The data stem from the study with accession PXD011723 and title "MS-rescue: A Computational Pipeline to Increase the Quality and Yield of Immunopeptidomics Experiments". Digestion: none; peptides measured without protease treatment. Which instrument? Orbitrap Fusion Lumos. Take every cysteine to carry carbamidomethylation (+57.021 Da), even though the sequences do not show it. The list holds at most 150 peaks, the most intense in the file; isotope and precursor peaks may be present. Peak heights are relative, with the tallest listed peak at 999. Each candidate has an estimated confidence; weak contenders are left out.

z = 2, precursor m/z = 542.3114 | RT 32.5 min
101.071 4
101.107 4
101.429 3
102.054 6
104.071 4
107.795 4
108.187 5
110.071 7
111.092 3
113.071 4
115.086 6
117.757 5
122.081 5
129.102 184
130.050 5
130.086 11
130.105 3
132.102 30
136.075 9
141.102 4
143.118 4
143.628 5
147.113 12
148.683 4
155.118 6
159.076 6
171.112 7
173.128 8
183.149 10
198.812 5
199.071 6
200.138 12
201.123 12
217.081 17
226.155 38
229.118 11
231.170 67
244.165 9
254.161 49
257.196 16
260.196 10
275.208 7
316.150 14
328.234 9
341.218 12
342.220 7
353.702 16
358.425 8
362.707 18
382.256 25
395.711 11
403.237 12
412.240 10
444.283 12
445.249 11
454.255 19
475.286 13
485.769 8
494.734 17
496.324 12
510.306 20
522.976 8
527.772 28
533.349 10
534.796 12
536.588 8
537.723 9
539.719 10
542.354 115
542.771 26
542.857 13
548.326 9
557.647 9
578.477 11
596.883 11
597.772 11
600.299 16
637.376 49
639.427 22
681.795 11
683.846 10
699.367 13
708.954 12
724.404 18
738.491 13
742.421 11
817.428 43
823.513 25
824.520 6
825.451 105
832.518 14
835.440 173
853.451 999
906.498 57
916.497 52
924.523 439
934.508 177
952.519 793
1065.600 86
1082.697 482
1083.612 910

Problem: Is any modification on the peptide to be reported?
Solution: No, there is none to report.

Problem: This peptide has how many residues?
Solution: Length: 10 residues.

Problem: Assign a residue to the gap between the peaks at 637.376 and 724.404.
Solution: With a residue mass of 87.032, serine (S) matches the gap of 87.028.

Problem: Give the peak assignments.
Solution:
- 101.107: imm K
- 102.054: imm E
- 132.102: y1
- 159.076: SA internal
- 199.071: SE-H2O internal
- 201.123: EV-CO internal
- 217.081: SE internal
- 226.155: PK internal
- 229.118: EV internal
- 231.170: y2
- 254.161: b2
- 316.150: SEV internal
- 353.702: b7-H2O^2+
- 362.707: b7^2+
- 382.256: b3
- 548.326: b5-H2O
- 637.376: b6
- 724.404: b7
- 825.451: a8
- 835.440: b8-H2O
- 853.451: b8
- 924.523: a9
- 934.508: b9-H2O
- 952.519: b9
- 1083.612: prec

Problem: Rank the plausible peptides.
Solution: RPKPSASEVL (0.99)

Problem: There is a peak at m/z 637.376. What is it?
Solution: Ion: b6. m/z: 637.376. Corresponds to the first 6 residues (RPKPSA), charge 1+.

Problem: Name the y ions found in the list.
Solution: y1 and y2.

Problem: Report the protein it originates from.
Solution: Uncharacterized protein C15orf61 (C15orf61, A6NNL5), residues 27 to 36.